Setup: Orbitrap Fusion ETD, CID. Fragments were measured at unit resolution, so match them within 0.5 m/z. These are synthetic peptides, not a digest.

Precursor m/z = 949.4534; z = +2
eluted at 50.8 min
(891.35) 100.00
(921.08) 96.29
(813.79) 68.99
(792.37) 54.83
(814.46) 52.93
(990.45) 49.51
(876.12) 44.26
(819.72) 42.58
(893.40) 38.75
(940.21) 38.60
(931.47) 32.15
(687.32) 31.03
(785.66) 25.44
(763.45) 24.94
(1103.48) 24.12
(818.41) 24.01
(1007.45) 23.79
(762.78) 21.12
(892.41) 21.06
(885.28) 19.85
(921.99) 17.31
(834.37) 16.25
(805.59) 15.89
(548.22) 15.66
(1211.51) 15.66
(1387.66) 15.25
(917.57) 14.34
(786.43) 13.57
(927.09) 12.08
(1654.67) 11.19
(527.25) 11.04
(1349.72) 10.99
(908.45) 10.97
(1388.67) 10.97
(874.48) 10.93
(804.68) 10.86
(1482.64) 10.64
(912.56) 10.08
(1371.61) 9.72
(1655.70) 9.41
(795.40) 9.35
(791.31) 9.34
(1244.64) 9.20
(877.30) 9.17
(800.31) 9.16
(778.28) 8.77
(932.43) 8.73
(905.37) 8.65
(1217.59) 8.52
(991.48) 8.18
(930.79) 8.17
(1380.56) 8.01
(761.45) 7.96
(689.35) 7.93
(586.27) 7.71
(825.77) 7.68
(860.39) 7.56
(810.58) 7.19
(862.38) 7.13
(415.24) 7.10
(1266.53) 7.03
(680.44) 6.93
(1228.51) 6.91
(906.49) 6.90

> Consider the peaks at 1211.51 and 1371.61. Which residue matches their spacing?
Spacing 160.10 -> cysteine (C) with carbamidomethylation, residue mass 160.03.

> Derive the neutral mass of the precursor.
A neutral mass of 1896.892 Da follows from (m/z − 1.00728) × 2.

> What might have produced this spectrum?
IMC(+57.02)LNYLVGFC(+57.02)PEGPK (near certain, 99%)

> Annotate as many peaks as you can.
527.25 y5; 687.32 y6; 778.28 b6-NH3; 795.40 b6; 818.41 y14-H2O++; 834.37 y7; 891.35 y8; 892.41 y8 isotope; 893.40 y15++; 908.45 b7; 940.21 prec-H2O++; 990.45 y9; 991.48 y9 isotope; 1007.45 b8; 1103.48 y10; 1211.51 b10; 1266.53 y11; 1371.61 b11; 1380.56 y12; 1654.67 b14; 1655.70 b14 isotope

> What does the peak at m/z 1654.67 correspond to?
The signal at m/z 1654.67 corresponds to b14, namely the first 14 residues (IMCLNYLVGFCPEG), charge 1+.

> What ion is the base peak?
Ion y8 is the peak at m/z 891.35: the last 8 residues (GFCPEGPK), charge 1+.

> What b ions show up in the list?
b6, b7, b8, b10, b11 and b14.